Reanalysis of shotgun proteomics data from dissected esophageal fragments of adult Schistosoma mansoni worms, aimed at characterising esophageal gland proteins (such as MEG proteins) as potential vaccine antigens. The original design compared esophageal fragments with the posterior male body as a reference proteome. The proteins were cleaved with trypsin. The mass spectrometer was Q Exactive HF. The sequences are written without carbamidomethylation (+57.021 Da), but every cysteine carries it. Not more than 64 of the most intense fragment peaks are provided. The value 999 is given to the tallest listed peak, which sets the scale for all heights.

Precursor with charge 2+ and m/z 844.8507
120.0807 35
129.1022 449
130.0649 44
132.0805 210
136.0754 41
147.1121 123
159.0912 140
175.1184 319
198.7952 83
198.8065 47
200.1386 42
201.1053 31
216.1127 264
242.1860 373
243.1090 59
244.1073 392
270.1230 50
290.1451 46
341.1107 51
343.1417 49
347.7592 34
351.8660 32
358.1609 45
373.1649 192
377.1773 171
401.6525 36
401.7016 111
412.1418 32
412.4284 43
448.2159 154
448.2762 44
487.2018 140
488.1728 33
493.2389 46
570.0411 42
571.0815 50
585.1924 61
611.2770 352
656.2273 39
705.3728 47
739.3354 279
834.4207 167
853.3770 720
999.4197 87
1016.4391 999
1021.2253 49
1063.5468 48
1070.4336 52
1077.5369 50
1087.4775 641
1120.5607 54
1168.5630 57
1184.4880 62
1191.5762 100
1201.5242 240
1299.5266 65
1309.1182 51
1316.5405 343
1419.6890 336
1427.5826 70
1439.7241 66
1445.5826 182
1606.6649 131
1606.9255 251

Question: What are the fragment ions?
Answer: 175.1184 y1, 290.1451 y2, 377.1773 y3, 448.2159 y4, 611.2770 y5, 739.3354 y6, 853.3770 y7, 1016.4391 y8, 1087.4775 y9, 1201.5242 y10, 1316.5405 y11, 1445.5826 y12, 244.1073 b2, 488.1728 b4, 999.4197 y8-NH3, 1184.4880 y10-NH3, 1299.5266 y11-NH3, 1427.5826 y12-H2O, 585.1924 b5-NH3, 656.2273 b6-NH3, 216.1127 a2, 243.1090 internal NQ, 136.0754 imm(Y), 159.0912 imm(W)

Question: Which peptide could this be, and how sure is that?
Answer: GWEDNAYNQYASDR
ID confidence: almost certain, 99%

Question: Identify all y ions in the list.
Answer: y1, y2, y3, y4, y5, y6, y7, y8, y9, y10, y11 and y12.

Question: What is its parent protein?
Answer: Polypeptide N-acetylgalactosaminyltransferase (A0A3Q0KBU6), residues 212 to 225.